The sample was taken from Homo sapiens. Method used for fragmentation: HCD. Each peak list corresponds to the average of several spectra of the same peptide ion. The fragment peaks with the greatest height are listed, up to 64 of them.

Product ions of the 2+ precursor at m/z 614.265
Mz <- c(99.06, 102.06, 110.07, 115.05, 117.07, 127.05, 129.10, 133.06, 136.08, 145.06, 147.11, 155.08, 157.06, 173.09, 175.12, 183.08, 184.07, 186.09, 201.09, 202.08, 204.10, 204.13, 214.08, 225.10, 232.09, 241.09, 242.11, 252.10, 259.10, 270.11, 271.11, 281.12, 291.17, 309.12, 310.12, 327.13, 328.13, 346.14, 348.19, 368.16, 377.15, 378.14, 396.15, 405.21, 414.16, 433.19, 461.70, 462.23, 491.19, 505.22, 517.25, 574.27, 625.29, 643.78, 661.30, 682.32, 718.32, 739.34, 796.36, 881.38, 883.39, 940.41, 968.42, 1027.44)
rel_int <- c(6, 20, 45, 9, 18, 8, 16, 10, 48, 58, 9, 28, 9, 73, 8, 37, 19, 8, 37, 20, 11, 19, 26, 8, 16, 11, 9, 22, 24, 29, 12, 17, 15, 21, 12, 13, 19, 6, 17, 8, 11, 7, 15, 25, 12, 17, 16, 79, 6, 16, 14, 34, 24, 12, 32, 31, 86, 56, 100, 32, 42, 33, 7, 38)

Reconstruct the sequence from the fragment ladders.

The uncharged mass of the precursor at m/z 614.265 (2+) is 1226.515 Da.

y ions, from the C-terminus, starting at water plus a proton (19.018):
y1 147.11: +128.09 = K
y2 204.13: +57.02 = G
y3 291.17: +87.04 = S
y4 348.19: +57.02 = G
y5 405.21: +57.02 = G
y6 462.23: +57.02 = G
y7 625.29: +163.06 = Y
y8 682.32: +57.03 = G
y9 739.34: +57.02 = G
y10 796.36: +57.02 = G
y11 883.39: +87.03 = S
y12 940.41: +57.02 = G
y13 1027.44: +87.03 = S
Taking the last y ion from MH+ leaves 200.08 = a gap that may be A + E (this step gives no order)

Together the steps give [gap 200.08]SGSGGGYGGGSGK, with each open stretch written as its mass.

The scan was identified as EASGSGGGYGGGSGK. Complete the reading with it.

EA weighs 200.080, for the gap of 200.08.
Total: 1226.516 Da calculated, 1226.515 Da from the precursor.

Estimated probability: 99%
Annotated peaks: 796.36 [y10]; 462.23 [y6]; 173.09 [a2]; 145.06 [internal SG]; 739.34 [y9]; 136.08 [immonium Y]; 883.39 [y11]; 1027.44 [y13]; 183.08 [b2-18]; 201.09 [b2]; 940.41 [y12]; 682.32 [y8]; 270.11 [b3-18]; 214.08 [internal SGS-18]; 405.21 [y5]; 625.29 [y7]; 259.10 [internal GSGG]; 102.06 [a1]; 202.08 [internal GSG]; 184.07 [internal GSG-18]; 204.13 [y2]; 117.07 [internal SG-28]; 433.19 [y11-18^2+]; 348.19 [y4]; 129.10 [y1-18]; 232.09 [internal SGS]; 461.70 [y12-18^2+]; 505.22 [y13-18^2+]; 291.17 [y3]; 327.13 [b4-18]; 414.16 [b5-18]; 147.11 [y1]; 115.05 [internal GG]; 127.05 [internal SG-18]